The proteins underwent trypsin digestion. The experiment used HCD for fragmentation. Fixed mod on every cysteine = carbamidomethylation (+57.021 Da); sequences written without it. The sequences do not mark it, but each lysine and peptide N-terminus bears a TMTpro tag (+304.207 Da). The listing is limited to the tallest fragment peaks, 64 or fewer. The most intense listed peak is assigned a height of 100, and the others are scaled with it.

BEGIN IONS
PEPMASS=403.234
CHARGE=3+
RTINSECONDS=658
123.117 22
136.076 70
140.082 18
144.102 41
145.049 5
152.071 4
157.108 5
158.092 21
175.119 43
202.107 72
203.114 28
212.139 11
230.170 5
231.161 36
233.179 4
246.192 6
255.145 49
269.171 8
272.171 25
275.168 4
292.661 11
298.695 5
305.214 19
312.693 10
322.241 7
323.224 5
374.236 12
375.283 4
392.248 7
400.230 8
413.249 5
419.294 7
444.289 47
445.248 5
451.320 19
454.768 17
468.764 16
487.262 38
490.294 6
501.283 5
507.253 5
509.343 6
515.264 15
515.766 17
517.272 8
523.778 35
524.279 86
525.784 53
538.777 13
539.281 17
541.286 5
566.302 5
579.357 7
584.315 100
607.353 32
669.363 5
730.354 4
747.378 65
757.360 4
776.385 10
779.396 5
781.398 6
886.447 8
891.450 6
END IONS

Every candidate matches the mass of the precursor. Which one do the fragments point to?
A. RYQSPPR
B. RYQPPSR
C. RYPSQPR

Choice C, RYPSQPR. Series b and y, matched ions: 8 for A, 6 for B and 10 for C.

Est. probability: 0.99
Ion assignments: 175.119 [y1]; 272.171 [y2]; 400.230 [y3]; 487.262 [y4]; 584.315 [y5]; 292.661 [y5(2+)]; 747.378 [y6]; 231.161 [b1(2+)]; 312.693 [b2(2+)]; 468.764 [b5(2+)]; 157.108 [y1-H2O]; 158.092 [y1-NH3]; 255.145 [y2-NH3]; 566.302 [y5-H2O]; 730.354 [y6-NH3]; 607.353 [b2-NH3]; 136.076 [Imm-Y]; 305.214 [whole tag]